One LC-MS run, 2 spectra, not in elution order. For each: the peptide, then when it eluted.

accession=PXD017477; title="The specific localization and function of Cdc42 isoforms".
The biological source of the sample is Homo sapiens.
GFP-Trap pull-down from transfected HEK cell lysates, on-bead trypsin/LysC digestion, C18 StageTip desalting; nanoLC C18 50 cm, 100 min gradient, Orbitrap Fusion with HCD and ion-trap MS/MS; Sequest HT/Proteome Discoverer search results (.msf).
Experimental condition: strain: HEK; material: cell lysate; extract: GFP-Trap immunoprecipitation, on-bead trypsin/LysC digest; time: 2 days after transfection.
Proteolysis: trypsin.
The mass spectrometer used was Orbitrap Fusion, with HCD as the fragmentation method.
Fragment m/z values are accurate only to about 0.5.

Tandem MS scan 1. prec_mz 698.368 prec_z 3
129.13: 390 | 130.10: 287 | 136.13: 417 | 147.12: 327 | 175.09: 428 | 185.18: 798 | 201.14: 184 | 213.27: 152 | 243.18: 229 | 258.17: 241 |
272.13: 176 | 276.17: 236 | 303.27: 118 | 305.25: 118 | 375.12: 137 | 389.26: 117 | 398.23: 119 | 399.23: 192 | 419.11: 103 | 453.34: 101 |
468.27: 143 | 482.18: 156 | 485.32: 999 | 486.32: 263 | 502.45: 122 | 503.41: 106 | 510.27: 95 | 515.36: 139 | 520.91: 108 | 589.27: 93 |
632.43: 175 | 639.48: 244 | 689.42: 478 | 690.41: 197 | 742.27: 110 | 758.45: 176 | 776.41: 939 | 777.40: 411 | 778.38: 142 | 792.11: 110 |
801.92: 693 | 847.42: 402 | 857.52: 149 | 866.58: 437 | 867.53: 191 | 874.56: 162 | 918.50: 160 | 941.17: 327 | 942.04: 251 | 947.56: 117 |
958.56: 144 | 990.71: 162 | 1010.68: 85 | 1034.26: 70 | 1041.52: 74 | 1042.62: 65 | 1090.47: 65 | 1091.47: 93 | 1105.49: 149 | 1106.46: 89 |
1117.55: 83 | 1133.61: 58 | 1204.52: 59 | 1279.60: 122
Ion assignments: y1 (175.09), immonium Y (136.13), b2 (258.17), y2 (272.13), y15^2 (918.50), y7 (857.52), b4-H2O or y4-H2O (468.27), b6^2 (389.26), b7^2 (453.34), b8^2 (510.27)
Suggested sequence: KEEVYKQLMSELETLPR
Confidence in the match: 0.90
tR = 48.6 min

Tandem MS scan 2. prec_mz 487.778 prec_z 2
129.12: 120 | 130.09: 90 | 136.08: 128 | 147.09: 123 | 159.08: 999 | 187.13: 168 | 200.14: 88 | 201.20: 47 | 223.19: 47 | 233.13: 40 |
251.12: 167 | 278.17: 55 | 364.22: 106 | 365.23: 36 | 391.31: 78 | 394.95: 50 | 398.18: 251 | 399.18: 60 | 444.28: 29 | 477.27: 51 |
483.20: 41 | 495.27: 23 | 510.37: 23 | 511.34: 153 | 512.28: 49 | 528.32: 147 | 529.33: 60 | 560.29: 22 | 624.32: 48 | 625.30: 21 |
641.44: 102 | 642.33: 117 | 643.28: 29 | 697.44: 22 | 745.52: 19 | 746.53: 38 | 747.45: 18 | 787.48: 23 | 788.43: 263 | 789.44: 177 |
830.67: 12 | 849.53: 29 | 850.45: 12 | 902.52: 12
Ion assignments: a2 (159.08), y6 (788.43), b2 (187.13), y4-NH3 (511.34), y4 (528.32), y1 (147.09), y1-H2O (129.12), y5 (641.44), y3 (391.31), y4 13C (529.33), y2 (278.17), y6^2 (394.95), y4-NH3 13C (512.28), y5-NH3 (624.32), y7^2 (444.28), y4-H2O (510.37), b6 (697.44), y5-NH3 13C (625.30)
Suggested sequence: SVFLHLMK
Confidence in the match: 0.99
tR = 37.0 min